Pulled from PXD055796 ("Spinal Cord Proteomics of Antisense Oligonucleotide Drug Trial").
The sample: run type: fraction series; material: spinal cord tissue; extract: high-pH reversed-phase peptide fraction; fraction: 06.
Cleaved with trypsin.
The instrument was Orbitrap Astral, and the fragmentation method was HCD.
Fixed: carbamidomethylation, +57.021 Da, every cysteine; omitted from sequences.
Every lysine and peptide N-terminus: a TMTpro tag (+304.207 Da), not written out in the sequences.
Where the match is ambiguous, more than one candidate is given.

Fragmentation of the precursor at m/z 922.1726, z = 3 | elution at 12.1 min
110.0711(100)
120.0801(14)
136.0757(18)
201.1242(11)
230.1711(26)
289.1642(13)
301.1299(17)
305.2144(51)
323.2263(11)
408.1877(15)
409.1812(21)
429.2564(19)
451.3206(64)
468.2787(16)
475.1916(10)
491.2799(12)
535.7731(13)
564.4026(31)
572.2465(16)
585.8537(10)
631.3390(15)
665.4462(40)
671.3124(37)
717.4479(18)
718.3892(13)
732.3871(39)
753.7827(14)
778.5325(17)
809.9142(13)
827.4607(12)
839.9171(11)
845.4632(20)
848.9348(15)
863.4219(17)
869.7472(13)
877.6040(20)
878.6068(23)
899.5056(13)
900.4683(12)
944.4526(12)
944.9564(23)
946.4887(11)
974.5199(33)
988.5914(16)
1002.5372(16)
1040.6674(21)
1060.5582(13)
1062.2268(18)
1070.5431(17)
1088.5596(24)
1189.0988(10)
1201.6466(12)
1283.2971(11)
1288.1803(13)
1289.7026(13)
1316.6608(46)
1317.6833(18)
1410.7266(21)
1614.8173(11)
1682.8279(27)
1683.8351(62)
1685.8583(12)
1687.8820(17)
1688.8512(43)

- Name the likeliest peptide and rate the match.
  YYTIENLDPSSHYVITLK
Chance of being right: 99%

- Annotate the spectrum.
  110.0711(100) immonium H
120.0801(14) ?
136.0757(18) immonium Y
201.1242(11) ?
230.1711(26) ?
289.1642(13) ?
301.1299(17) internal HY
305.2144(51) whole tag
323.2263(11) ?
408.1877(15) ?
409.1812(21) internal PSSH
429.2564(19) ?
451.3206(64) y1+
468.2787(16) b1+
475.1916(10) internal SSHY
491.2799(12) ?
535.7731(13) ?
564.4026(31) y2+
572.2465(16) internal PSSHY
585.8537(10) ?
631.3390(15) b2+
665.4462(40) y3+
671.3124(37) internal PSSHYV
717.4479(18) ?
718.3892(13) ?
732.3871(39) b3+
753.7827(14) ?
778.5325(17) y4+
809.9142(13) ?
827.4607(12) b4-H2O+
839.9171(11) ?
845.4632(20) b4+
848.9348(15) ?
863.4219(17) ?
869.7472(13) ?
877.6040(20) y5+
878.6068(23) ?
899.5056(13) ?
900.4683(12) ?
944.4526(12) b13++
944.9564(23) b13++ M+1
946.4887(11) ?
974.5199(33) b5+
988.5914(16) ?
1002.5372(16) ?
1040.6674(21) y6+
1060.5582(13) a6+
1062.2268(18) ?
1070.5431(17) b6-H2O+
1088.5596(24) b6+
1189.0988(10) ?
1201.6466(12) b7+
1283.2971(11) ?
1288.1803(13) ?
1289.7026(13) ?
1316.6608(46) b8+
1317.6833(18) ?
1410.7266(21) ?
1614.8173(11) ?
1682.8279(27) ?
1683.8351(62) ?
1685.8583(12) ?
1687.8820(17) ?
1688.8512(43) ?

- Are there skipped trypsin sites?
  The peptide contains none.

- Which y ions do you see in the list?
  y1, y2, y3, y4, y5 and y6.

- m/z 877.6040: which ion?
  Peak at m/z 877.6040, assigned y5+: the last 5 residues (VITLK), charge 1+.